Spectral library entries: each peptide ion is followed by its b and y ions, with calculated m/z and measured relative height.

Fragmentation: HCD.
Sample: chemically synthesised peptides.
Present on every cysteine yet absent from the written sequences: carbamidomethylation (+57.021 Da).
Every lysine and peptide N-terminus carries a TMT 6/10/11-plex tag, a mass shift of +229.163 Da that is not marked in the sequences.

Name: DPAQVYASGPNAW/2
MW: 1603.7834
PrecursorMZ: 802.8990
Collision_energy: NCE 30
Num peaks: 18
205.097 14 y1
276.134 10 y2
345.197 50 b1
442.250 3 b2
487.230 33 y4
513.287 9 b3
544.251 23 y5
631.283 13 y6
641.346 54 b4
702.321 6 y7
740.414 100 b5
865.384 6 y8
903.477 83 b6
974.514 90 b7
1061.547 55 b8
1118.568 49 b9
1329.664 9 b11
1400.701 4 b12

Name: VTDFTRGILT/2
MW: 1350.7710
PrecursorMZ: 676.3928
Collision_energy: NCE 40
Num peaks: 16
120.066 5 y1
233.150 12 y2
329.239 44 b1
430.286 13 b2
475.269 25 b6^2+
503.780 22 b7^2+
545.313 100 b3
559.356 7 y5
560.322 20 b8^2+
616.864 14 b9^2+
660.404 10 y6
692.382 36 b4
793.429 23 b5
807.472 55 y7
922.499 11 y8
1023.547 27 y9

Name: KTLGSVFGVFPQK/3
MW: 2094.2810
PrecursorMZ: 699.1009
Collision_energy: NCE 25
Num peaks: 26
301.197 23 y3^2+
374.731 18 y4^2+
376.276 3 y1
401.284 3 b3^2+
429.794 1 b4^2+
473.310 4 b5^2+
504.334 4 y2
522.845 18 b6^2+
526.311 4 y7^2+
596.379 20 b7^2+
601.387 74 y3
624.889 18 b8^2+
674.424 63 b9^2+
747.958 100 b10^2+
748.456 91 y4
796.484 1 b11^2+
847.524 4 y5
860.514 1 b12^2+
904.545 9 y6
1044.682 4 b6
1051.614 8 y7
1191.750 2 b7
1248.772 2 b8
1294.736 2 y10
1347.840 10 b9
1494.908 8 b10

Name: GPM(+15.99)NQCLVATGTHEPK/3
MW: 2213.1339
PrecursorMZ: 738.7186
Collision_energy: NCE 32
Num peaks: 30
287.192 3 b1
370.219 16 y4^2+
376.276 27 y1
420.742 6 y5^2+
449.253 7 y6^2+
473.328 100 y2
499.777 15 y7^2+
531.280 3 b3
535.296 12 y8^2+
584.830 4 y9^2+
602.371 22 y3
641.372 2 y10^2+
645.323 3 b4
773.381 7 b5
806.892 9 b13^2+
840.478 7 y5
871.414 19 b14^2+
897.499 14 y6
933.412 11 b6
964.482 2 y15^2+
998.547 14 y7
1046.496 12 b7
1069.584 15 y8
1145.564 9 b8
1168.652 5 y9
1216.602 6 b9
1281.736 2 y10
1317.649 2 b10
1374.671 2 b11
1475.718 5 b12

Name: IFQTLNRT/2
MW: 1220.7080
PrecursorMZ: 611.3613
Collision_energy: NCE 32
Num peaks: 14
120.066 6 y1
276.167 9 y2
343.254 96 b1
390.210 9 y3
490.323 32 b2
503.294 11 y4
551.832 100 b7^2+
604.341 20 y5
618.381 42 b3
719.429 55 b4
732.400 23 y6
832.513 33 b5
879.468 92 y7
946.556 19 b6

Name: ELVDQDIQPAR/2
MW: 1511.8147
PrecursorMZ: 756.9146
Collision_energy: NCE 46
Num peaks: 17
175.119 60 y1
246.156 3 y2
343.209 31 y3
359.213 100 b1
471.267 5 y4
472.297 61 b2
571.365 30 b3
584.352 50 y5
686.392 48 b4
699.378 3 y6
814.451 7 b5
827.437 13 y7
929.478 39 b6
942.464 2 y8
1041.532 2 y9
1042.562 2 b7
1154.616 2 y10

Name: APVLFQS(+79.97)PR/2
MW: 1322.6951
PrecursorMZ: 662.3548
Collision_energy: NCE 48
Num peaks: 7
175.119 92 y1
272.172 94 y2
301.207 100 b1
398.260 22 b2
497.328 59 b3
610.413 37 b4
757.481 6 b5

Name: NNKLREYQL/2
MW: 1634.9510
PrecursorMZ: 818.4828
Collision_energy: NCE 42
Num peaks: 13
344.213 100 b1
458.256 68 b2
464.803 21 b4^2+
542.853 61 b5^2+
607.375 46 b6^2+
688.906 58 b7^2+
708.367 46 y5
752.935 51 b8^2+
815.514 32 b3
821.452 34 y6
928.598 21 b4
1178.709 21 y7
1292.752 26 y8

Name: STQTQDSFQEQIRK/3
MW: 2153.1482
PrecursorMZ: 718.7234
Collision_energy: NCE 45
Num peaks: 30
317.202 66 b1
323.234 5 y3^2+
376.276 100 y1
387.263 12 y4^2+
418.250 55 b2
451.785 5 y5^2+
515.814 4 y6^2+
532.377 11 y2
546.308 92 b3
589.348 5 y7^2+
632.864 32 y8^2+
645.461 7 y3
647.356 42 b4
690.378 4 y9^2+
754.407 3 y10^2+
773.519 14 y4
775.415 22 b5
804.931 3 y11^2+
890.442 83 b6
902.562 13 y5
977.474 35 b7
1030.621 11 y6
1124.542 11 b8
1177.689 12 y7
1252.601 8 b9
1264.721 26 y8
1379.748 15 y9
1381.643 2 b10
1507.807 3 y10
1608.854 5 y11

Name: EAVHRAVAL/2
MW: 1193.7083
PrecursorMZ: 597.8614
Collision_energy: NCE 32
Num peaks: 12
203.139 9 y2
333.692 6 b4^2+
359.213 66 b1
411.743 81 b5^2+
430.250 23 b2
447.261 38 b6^2+
496.796 88 b7^2+
529.318 45 b3
532.314 100 b8^2+
666.405 45 y6
765.473 16 y7
836.510 48 y8

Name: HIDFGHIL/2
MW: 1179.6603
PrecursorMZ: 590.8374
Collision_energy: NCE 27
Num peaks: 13
245.186 4 y2
367.229 1 b1
382.245 2 y3
400.219 1 b5^2+
439.266 1 y4
468.748 100 b6^2+
480.313 1 b2
525.290 37 b7^2+
586.335 5 y5
595.340 12 b3
742.409 2 b4
799.430 9 b5
936.489 4 b6

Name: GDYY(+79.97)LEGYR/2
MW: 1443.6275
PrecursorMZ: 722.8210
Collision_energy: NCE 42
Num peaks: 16
175.119 98 y1
287.192 18 b1
338.182 19 y2
395.204 95 y3
402.219 100 b2
524.246 12 y4
565.282 65 b3
637.330 9 y5
808.312 49 b4
880.360 3 y6
921.396 14 b5
1043.423 22 y7
1050.438 10 b6
1107.460 8 b7
1158.450 3 y8
1270.523 6 b8

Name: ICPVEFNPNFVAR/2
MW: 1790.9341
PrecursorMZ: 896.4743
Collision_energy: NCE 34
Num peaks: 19
175.119 61 y1
246.156 28 y2
343.254 99 b1
503.285 76 b2
699.406 17 b4
703.389 29 y6
725.351 5 y12^2+
817.432 24 y7
828.449 40 b5
964.500 36 y8
975.517 23 b6
1089.560 52 b7
1093.542 21 y9
1192.611 6 y10
1289.664 92 y11
1300.656 5 b9
1449.694 100 y12
1546.793 12 b11
1617.830 14 b12